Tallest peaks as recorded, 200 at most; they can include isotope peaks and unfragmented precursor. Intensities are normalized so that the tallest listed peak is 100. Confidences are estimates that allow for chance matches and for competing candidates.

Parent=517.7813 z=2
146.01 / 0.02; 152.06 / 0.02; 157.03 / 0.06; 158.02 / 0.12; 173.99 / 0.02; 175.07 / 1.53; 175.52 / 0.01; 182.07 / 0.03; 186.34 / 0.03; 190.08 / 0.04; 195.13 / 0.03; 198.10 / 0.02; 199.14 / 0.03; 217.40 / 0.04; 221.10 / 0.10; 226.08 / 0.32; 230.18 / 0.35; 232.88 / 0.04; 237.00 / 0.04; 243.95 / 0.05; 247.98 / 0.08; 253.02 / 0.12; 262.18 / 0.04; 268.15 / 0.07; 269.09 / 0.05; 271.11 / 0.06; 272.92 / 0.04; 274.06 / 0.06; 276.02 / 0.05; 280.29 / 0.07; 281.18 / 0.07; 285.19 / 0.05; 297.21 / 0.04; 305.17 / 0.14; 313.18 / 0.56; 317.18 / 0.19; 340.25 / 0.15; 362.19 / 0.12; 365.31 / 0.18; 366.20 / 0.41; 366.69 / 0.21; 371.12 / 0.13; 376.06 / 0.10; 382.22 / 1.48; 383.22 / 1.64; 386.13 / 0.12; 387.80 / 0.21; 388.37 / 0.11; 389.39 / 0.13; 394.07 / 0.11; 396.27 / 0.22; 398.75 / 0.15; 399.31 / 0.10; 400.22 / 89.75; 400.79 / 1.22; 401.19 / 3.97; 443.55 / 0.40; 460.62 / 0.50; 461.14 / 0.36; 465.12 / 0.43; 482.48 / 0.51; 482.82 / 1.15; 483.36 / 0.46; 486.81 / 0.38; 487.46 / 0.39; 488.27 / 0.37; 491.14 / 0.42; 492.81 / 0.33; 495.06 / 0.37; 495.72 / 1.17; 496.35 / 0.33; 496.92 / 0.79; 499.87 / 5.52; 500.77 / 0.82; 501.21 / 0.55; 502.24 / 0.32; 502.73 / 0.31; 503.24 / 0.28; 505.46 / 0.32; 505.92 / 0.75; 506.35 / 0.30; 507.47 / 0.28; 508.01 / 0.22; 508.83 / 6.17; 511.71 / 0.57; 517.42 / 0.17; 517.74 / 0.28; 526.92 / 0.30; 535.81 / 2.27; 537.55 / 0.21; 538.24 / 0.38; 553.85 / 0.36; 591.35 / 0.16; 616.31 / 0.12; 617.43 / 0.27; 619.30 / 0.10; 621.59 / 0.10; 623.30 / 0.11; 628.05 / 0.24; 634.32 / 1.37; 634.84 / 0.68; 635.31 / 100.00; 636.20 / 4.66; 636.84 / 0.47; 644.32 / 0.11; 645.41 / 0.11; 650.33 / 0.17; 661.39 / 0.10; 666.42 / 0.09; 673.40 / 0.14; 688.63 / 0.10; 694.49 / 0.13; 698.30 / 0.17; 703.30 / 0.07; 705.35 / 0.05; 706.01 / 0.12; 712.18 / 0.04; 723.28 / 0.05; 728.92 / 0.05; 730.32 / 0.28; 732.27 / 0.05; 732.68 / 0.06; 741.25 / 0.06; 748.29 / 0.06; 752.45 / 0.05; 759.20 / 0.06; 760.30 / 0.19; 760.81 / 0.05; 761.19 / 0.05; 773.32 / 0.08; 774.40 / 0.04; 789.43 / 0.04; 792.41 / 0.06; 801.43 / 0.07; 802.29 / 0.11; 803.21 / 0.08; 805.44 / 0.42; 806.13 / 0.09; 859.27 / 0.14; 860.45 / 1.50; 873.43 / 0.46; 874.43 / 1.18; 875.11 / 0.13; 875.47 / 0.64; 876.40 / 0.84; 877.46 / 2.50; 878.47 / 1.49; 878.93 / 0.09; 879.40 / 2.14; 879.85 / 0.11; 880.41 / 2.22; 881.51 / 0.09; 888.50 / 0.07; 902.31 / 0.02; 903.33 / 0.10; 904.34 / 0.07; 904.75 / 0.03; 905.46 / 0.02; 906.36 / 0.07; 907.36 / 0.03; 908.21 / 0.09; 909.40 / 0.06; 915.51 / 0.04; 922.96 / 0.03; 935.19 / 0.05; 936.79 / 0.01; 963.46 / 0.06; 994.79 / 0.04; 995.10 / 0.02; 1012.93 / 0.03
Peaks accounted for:
400.22	y3
635.31	b4
508.83	parent-18^2
636.20	b4 iso1
Best candidate: [TMTpro]-GGTDPQR (highly likely, 90%)
PTMs: a TMTpro tag on the N-terminus
Monoisotopic mass: 1033.5477 Da
Error: +0.3 ppm
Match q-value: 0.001
Protein: Alkaline phosphatase (KY5_4199c, A0A291QCJ4)
Protein's organism: Streptomyces formicae
Neutral mass: 1033.548 Da

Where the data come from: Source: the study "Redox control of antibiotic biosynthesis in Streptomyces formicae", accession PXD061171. Taxon: Streptomyces formicae. The protease used was trypsin. MS instrument: Orbitrap Eclipse | fragmentation: CID. Fragment tolerance: 0.5 m/z.